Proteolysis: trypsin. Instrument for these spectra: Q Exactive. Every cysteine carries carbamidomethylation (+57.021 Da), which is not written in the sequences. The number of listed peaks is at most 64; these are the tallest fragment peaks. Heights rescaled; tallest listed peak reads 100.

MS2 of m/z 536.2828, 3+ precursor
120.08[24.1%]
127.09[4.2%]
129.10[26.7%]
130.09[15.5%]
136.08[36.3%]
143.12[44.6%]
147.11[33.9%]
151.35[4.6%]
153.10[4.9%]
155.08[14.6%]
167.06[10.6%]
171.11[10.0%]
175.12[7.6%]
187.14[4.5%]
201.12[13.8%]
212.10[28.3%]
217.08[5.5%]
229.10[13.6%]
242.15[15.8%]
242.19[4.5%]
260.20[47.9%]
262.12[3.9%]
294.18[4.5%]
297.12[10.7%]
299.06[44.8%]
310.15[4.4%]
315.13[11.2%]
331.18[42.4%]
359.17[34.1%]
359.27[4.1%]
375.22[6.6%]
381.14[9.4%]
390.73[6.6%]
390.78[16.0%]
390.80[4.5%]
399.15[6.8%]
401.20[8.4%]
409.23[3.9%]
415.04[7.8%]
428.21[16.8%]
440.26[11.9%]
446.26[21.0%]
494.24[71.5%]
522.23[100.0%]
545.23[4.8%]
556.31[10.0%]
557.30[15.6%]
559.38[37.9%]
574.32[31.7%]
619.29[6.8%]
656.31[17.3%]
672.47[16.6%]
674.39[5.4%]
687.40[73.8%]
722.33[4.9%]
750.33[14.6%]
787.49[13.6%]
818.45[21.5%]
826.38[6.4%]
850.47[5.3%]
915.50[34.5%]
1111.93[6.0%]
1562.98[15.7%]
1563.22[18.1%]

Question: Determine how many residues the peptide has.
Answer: Peptide length = 15 residues.

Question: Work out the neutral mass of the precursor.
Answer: 1605.827 Da, which is the difference m/z − 1.00728 multiplied by 3.

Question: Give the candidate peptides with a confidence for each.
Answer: GLPGGFYPMIQADIK (secure)

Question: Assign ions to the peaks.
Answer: 120.08 -> F immonium, 129.10 -> y1-H2O, 130.09 -> y1-NH3, 136.08 -> Y immonium, 143.12 -> a2, 147.11 -> y1, 153.10 -> b2-H2O, 171.11 -> b2, 212.10 -> int PGG, 242.19 -> y2-H2O, 260.20 -> y2, 262.12 -> int GGF, 315.13 -> int QAD, 359.17 -> int PGGF, 375.22 -> y3, 428.21 -> int IQAD, 446.26 -> y4, 522.23 -> int PGGFY, 556.31 -> y5-H2O, 557.30 -> y5-NH3, 574.32 -> y5, 619.29 -> int PGGFYP, 656.31 -> int PMIQAD, 687.40 -> y6, 818.45 -> y7, 915.50 -> y8

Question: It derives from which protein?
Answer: Probable sugar-binding periplasmic protein (FUT82_15225, A0A0B7GUY2, Treponema phagedenis), residues 336 to 350.

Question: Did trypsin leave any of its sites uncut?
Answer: Zero.

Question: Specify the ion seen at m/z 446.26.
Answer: The signal at m/z 446.26 is annotated y4: the last 4 residues (ADIK), charge 1+.

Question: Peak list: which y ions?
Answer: y1, y2, y3, y4, y5, y6, y7 and y8.